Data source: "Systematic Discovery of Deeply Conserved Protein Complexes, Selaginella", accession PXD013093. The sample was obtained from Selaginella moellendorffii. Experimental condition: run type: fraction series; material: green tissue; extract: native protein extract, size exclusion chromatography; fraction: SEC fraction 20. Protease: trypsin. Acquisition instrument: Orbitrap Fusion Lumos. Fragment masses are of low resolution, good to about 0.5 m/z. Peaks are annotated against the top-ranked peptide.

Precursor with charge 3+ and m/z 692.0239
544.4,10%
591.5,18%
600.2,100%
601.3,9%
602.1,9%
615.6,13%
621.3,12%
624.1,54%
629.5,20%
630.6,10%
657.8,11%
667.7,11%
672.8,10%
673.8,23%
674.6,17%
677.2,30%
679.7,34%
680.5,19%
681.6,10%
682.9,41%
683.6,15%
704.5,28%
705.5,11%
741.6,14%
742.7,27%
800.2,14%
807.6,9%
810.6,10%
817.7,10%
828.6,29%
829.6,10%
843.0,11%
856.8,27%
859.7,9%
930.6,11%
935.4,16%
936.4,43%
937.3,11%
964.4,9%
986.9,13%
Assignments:
y5	591.5
y11²⁺	624.1
b11²⁺	629.5
y12²⁺	667.7
y6	704.5
y6 M+1	705.5
b6	741.6
b13²⁺	742.7
b14²⁺	800.2
b7-H2O	810.6
y7	817.7
b7	828.6
b7 M+1	829.6
b15²⁺	856.8
Sequences that fit:
- HFEVDLSPFGQILDIDTK 90%
Calculated mass: 2073.0419 Da | Matched intensity: 36% | Bond coverage: 7 of 17 | Observed mass: 2073.050 Da | Residues whose order the peaks leave open: H1-L6, P8-Q11, D16-K18